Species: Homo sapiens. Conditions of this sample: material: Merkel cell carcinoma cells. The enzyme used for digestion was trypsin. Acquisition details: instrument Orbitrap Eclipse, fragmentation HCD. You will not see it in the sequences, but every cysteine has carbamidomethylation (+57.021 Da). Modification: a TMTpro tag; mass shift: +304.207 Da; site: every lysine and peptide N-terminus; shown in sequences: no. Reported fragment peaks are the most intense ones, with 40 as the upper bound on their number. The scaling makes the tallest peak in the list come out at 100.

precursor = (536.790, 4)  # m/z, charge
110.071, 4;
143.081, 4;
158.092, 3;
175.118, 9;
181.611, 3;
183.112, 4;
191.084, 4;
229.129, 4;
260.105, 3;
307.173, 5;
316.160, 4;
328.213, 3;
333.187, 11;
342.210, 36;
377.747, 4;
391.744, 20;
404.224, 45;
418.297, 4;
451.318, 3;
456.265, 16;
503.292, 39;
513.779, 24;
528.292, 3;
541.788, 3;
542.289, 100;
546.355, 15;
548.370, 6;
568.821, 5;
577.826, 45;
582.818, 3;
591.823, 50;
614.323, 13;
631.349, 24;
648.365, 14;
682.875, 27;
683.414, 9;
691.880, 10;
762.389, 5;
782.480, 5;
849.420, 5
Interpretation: LQHVEDGVLSMQVASAR - 0.99
Modifications: only the fixed ones | Molecular formula: C85[13C]7H155N25[15N]2O29S | Backbone bonds with an ion: 15 of 16 | Source protein: Cytoskeleton-associated protein 4 (CKAP4, Q07065) | Protein positions: 413-429 | Protein's organism: Homo sapiens | Order not fixed by the main ion series: S15-A16
Fragment matches: y(1) 175.118, y(3) 333.187, y(4) 404.224, y(5) 503.292, y(6) 631.349, y(7) 762.389, y(8) 849.420, b(1) 418.297, b(2) 546.355, b(3) 683.414, b(3)++ 342.210, b(4) 782.480, b(4)++ 391.744, b(5)++ 456.265, b(6)++ 513.779, b(7)++ 542.289, b(8)++ 591.823, b(9)++ 648.365, b(10)++ 691.880, y(1)-NH3 158.092, y(2)-NH3 229.129, y(3)-NH3 316.160, y(6)-NH3 614.323, y(6)-H2O++ 307.173, b(8)-H2O++ 582.818, b(10)-H2O++ 682.875, internal-MQ 260.105, immonium H 110.071